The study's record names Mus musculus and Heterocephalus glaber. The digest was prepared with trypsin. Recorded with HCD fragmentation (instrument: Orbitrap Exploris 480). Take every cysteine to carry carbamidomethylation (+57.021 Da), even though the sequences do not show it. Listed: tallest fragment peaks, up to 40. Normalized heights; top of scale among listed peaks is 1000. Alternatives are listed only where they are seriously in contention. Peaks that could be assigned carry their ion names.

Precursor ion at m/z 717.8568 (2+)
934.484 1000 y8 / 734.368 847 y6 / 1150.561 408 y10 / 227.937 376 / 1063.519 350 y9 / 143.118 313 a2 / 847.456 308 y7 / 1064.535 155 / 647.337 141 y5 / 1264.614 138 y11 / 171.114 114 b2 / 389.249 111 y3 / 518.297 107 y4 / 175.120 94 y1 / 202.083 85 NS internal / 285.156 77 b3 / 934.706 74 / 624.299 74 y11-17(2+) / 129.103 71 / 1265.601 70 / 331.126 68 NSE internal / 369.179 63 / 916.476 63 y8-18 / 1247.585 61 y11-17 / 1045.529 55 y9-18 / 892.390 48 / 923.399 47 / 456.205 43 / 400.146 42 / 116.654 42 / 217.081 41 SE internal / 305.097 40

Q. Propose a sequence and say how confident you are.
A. GLNSESISEETLR
Assignment confidence: confident